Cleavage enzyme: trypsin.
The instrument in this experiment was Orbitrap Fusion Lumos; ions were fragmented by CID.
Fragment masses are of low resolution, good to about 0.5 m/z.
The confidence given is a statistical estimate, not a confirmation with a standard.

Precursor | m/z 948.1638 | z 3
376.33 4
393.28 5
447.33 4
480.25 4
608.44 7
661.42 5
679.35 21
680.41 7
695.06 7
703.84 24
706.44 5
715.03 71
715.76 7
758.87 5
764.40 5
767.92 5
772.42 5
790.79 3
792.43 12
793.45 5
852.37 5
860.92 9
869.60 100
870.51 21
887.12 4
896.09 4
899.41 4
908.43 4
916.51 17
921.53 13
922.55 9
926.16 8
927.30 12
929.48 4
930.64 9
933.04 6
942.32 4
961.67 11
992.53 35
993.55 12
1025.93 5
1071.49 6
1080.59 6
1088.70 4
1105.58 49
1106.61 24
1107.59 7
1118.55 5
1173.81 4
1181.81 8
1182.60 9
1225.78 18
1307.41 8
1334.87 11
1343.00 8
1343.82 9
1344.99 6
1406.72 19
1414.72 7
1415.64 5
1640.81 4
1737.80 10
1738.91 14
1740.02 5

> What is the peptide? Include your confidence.
  [+229.1629]-YSQAIEALPPDK[+229.1629]YGQNESFAR, 0.99

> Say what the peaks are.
{"b(3)": 608.44, "b(4)-H2O": 661.42, "b(4)": 679.35, "b(4) isotope": 680.41, "y(10)^2+": 715.03, "y(11)^2+": 772.42, "b(5)": 792.43, "b(5) isotope": 793.45, "y(13)-NH3^2+ or y(13)-H2O^2+": 860.92, "y(13)^2+": 869.60, "y(8)": 908.43, "b(6)": 921.53, "b(6) isotope": 922.55, "y(14)^2+": 926.16, "precursor-H2O^3+": 942.32, "y(15)^2+": 961.67, "b(7)": 992.53, "b(7) isotope": 993.55, "y(16)^2+": 1025.93, "y(9)": 1071.49, "b(8)": 1105.58, "b(8) isotope": 1106.61, "y(18)^2+": 1118.55, "y(19)^2+ or b(17)^2+": 1182.60, "y(20)^2+ or b(18)^2+": 1225.78, "b(20)^2+": 1334.87, "b(11)": 1414.72, "b(11) isotope": 1415.64, "y(12)": 1640.81, "y(13)": 1737.80}

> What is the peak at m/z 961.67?
That peak, m/z 961.67, is y(15)^2+: the last 15 residues (ALPPDKYGQNESFAR), charge 2+.

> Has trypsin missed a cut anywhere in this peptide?
The chain stayed uncut after K12, which makes 1.

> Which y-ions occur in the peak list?
y8, y9, y10, y11, y12, y13, y14, y15, y16 and y18.